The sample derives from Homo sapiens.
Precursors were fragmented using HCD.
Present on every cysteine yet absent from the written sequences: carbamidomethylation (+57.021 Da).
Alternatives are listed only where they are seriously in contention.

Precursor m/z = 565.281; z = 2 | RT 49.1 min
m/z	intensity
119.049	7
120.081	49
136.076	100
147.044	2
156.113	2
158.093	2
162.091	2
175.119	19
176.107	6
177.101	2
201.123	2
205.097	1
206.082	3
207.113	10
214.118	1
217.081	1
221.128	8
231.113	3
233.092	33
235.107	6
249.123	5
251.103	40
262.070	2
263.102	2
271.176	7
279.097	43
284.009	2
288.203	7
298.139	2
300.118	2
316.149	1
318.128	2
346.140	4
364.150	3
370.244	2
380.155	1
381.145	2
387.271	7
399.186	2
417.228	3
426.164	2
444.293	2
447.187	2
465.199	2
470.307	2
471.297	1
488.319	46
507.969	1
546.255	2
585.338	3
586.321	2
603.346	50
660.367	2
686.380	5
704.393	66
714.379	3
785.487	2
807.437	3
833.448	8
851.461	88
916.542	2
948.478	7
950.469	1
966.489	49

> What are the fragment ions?
175.119 y1
288.203 y2
387.271 y3
488.319 y4
603.346 y5
704.393 y6
851.461 y7
966.489 y8
279.097 b2
426.164 b3
158.093 y1-NH3
271.176 y2-NH3
370.244 y3-NH3
470.307 y4-H2O
471.297 y4-NH3
585.338 y5-H2O
586.321 y5-NH3
686.380 y6-H2O
833.448 y7-H2O
417.228 y7-H2O++
948.478 y8-H2O
251.103 a2
201.123 int. TV
217.081 int. TD
221.128 int. FT-CO
231.113 int. FT-H2O
235.107 int. DF-CO
249.123 int. FT
263.102 int. DF
298.139 int. DTV-H2O
300.118 int. TDT-H2O
316.149 int. DTV
318.128 int. TDT
346.140 int. DFT-H2O
364.150 int. DFT
465.199 int. FTDT
120.081 immonium F
136.076 immonium Y

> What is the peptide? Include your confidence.
YDFTDTVIR
Confidence in the match: firm, 99%
Also possible: none in contention

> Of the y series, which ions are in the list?
y1, y2, y3, y4, y5, y6, y7 and y8.